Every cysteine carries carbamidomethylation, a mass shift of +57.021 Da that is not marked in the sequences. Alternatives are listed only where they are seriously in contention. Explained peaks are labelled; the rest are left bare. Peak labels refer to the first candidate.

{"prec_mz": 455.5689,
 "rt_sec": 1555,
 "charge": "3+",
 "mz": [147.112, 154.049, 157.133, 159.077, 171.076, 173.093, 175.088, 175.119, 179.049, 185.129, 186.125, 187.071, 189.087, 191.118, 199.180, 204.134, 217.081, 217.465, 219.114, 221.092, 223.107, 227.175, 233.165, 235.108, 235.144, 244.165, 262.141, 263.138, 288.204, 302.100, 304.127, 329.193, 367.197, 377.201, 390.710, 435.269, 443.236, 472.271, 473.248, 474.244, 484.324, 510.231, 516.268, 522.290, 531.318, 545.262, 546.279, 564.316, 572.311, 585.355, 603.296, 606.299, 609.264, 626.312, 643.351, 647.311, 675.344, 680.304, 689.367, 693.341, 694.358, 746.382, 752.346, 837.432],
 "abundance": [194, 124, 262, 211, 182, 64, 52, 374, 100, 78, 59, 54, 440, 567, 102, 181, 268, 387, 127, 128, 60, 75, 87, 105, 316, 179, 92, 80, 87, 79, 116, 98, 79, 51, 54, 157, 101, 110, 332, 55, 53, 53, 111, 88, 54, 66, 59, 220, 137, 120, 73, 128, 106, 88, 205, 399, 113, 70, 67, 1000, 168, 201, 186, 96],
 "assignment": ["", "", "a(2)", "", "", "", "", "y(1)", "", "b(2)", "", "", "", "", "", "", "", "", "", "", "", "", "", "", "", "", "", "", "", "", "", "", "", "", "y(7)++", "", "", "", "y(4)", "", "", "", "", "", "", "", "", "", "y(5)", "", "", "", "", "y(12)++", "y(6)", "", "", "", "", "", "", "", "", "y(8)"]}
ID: LADDLGHAVPNSR, probability 99%
Molecular formula: C57H93N19O20
Error: +0.3 ppm
Share of listed intensity explained: 16%
Observed mass: 1363.685 Da
Order not shown by the fragments: D3-L5, P10-S12

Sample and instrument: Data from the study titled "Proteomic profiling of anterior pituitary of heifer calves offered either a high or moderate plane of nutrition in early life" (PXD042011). Organism of origin: Bos taurus. For digestion, trypsin was used. Acquired on Q Exactive HF with HCD.